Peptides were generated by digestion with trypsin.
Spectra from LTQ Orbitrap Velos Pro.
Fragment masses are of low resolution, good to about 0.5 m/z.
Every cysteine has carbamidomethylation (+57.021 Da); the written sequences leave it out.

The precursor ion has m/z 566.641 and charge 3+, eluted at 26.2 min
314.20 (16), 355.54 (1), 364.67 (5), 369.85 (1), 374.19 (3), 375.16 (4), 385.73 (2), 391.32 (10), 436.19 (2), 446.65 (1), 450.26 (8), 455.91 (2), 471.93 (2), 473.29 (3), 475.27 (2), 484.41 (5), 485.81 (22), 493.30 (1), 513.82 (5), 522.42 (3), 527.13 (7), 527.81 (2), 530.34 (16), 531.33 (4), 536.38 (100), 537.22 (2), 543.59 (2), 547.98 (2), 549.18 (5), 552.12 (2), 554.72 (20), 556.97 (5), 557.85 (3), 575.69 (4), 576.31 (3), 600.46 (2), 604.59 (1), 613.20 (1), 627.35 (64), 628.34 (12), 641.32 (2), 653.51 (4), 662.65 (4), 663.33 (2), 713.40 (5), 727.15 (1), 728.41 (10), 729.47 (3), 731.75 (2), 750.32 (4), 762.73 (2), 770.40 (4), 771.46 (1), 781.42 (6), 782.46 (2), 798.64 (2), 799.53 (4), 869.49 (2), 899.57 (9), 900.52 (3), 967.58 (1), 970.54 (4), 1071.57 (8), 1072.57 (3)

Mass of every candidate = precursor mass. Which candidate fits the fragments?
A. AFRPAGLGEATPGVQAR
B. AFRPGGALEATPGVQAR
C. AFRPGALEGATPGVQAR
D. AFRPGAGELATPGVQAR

A. How many b and y ions does each candidate match? 26 for A, 23 for B, 23 for C and 21 for D.

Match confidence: firm
Fragment assignments: 314.20 = y(6)²⁺, 364.67 = y(7)²⁺, 374.19 = y(3), 375.16 = b(3), 391.32 = y(8)-H2O²⁺, 450.26 = b(9)²⁺, 473.29 = y(4), 485.81 = b(10)²⁺, 530.34 = y(5), 531.33 = y(5) iso1, 536.38 = b(11)²⁺, 627.35 = y(6), 628.34 = y(6) iso1, 713.40 = b(7), 728.41 = y(7), 729.47 = y(7) iso1, 770.40 = b(8), 771.46 = b(8) iso1, 781.42 = y(8)-H2O, 782.46 = y(8)-H2O iso1, 799.53 = y(8), 899.57 = b(9), 900.52 = b(9) iso1, 970.54 = b(10), 1071.57 = b(11), 1072.57 = b(11) iso1